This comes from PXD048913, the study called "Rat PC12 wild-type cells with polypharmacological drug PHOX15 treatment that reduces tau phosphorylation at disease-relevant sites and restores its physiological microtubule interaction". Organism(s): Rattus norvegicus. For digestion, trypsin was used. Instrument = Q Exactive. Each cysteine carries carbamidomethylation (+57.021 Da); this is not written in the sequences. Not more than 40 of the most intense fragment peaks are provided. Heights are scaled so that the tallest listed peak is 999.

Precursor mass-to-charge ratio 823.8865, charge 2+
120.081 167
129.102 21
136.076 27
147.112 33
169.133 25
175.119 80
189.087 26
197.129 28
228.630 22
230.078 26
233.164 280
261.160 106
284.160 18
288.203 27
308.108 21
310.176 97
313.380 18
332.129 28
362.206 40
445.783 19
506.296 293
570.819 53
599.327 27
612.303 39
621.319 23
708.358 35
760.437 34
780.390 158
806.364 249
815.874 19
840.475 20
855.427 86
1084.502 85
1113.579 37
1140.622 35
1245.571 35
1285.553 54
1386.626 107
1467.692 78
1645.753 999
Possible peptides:
1. FITSNGGDFSDPVYK [99%]
Monoisotopic mass: 1645.7624 Da | Precursor mass error: -2.4 ppm | Protein's organism: Rattus norvegicus | Order not fixed by the main ion series: F1-I2, S4-N5, G6-D8, P12-V13
Marked peaks:
120.081 167 imm(F)
129.102 21 y1-H2O
136.076 27 imm(Y)
147.112 33 y1
169.133 25 internal-PV-CO
175.119 80 unknown
189.087 26 internal-TS
197.129 28 internal-PV
228.630 22 unknown
230.078 26 internal-GGD
233.164 280 a2
261.160 106 b2
284.160 18 unknown
288.203 27 unknown
308.108 21 unknown
310.176 97 y2
313.380 18 unknown
332.129 28 unknown
362.206 40 b3
445.783 19 unknown
506.296 293 y4
570.819 53 unknown
599.327 27 unknown
612.303 39 unknown
621.319 23 y5
708.358 35 y6
760.437 34 unknown
780.390 158 unknown
806.364 249 unknown
815.874 19 unknown
840.475 20 unknown
855.427 86 y7
1084.502 85 y10
1113.579 37 unknown
1140.622 35 unknown
1245.571 35 unknown
1285.553 54 y12
1386.626 107 y13
1467.692 78 unknown
1645.753 999 unknown